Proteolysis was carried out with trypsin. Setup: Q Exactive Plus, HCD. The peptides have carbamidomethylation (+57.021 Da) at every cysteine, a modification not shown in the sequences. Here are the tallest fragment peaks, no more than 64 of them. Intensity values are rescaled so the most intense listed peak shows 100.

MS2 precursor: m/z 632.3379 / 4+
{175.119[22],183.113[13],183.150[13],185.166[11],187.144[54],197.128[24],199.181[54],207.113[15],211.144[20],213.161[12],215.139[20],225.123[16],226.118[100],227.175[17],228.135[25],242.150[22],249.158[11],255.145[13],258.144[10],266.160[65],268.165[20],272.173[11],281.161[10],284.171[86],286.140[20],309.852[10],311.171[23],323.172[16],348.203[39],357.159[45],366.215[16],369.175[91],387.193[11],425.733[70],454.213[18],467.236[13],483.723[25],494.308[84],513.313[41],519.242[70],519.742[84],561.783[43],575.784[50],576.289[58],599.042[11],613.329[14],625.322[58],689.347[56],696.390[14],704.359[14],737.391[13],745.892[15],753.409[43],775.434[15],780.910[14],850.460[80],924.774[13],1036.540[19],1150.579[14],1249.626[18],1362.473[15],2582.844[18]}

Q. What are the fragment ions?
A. 284.17 (y2 +HK), 494.31 (y4 +PI), 696.39 (y6 +AM), 753.41 (y7 +G), 850.46 (y8 +P), 425.73 (y8 2+), 215.14 (b2 +LT), 483.72 (b9 2+), 519.24 (b10 2+ +A), 1150.58 (b11 +L), 575.78 (b11 2+), 1249.63 (b12 +V), 625.32 (b12 2+), 689.35 (b13 2+ +Q), 745.89 (b14 2+ +L), 266.16 (y2-H2O), 197.13 (b2-H2O), 268.17 (b3-H2O), 187.14 (a2), 183.15 (int PI-CO), 185.17 (int LV-CO), 211.14 (int PI), 213.16 (int LV), 226.12 (int PGA), 228.14 (int VQ), 242.15 (int QL), 348.20 (int PIH), 357.16 (int PGAM), 454.21 (int PGAMP), 519.74 (b10 2+ M+1), 576.29 (b11 2+ M+1)

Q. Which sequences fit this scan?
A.
* LTAYHEGGHALVQLSVPGAMPIHK (prob. 99%)

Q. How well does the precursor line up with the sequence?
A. With a calculated m/z of 632.3376, the error comes to +0.5 ppm.

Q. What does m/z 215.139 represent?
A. The peak at m/z 215.139 belongs to b2, i.e. the first 2 residues (LT), charge 1+.